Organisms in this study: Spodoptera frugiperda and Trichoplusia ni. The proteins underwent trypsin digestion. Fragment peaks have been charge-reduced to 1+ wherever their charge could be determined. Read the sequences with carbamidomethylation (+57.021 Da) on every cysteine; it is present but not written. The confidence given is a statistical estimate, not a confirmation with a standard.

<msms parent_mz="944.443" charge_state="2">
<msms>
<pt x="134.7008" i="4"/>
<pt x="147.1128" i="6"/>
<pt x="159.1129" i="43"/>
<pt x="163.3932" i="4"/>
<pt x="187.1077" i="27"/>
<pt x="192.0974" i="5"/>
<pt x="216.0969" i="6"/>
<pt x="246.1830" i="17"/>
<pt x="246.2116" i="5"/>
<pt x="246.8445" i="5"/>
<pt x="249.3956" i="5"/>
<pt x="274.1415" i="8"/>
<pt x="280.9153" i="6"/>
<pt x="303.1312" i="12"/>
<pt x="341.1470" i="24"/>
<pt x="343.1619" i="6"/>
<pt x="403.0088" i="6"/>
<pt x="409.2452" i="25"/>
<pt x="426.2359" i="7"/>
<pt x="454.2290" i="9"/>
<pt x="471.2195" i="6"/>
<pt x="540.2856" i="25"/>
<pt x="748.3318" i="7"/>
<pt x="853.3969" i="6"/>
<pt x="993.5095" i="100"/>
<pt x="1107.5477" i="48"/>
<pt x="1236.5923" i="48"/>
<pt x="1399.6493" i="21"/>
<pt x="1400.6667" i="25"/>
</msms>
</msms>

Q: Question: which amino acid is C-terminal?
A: K = lysine.

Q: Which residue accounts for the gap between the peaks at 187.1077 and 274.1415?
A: They sit 87.0338 apart, and that matches serine (S) (residue mass 87.0320).

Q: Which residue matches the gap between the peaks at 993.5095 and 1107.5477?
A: The gap is 114.0382, which matches asparagine (N), residue mass 114.0429.

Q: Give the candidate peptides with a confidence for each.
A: SVSSQYENPENIMYVK, probability 99%

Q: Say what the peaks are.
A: y1 (147.1128) | a2 (159.1129) | b2 (187.1077) | internal-SQ (216.0969) | y2 (246.1830) | b3 (274.1415) | internal-SSQ (303.1312) | internal-ENP (341.1470) | b4-H2O (343.1619) | y3 (409.2452) | internal-PENI (454.2290) | b5-H2O (471.2195) | y4 (540.2856) | internal-PENIMY (748.3318) | y8 (993.5095) | y9 (1107.5477) | y10 (1236.5923) | y11 (1399.6493)

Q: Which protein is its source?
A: Uncharacterized protein LOC113507609 isoform X1 (LOC113507609, A0A7E5X1H3, Trichoplusia ni), residues 377 to 392.

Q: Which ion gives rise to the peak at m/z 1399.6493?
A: Assignment for m/z 1399.6493: y11, i.e. the last 11 residues (YENPENIMYVK), charge 1+.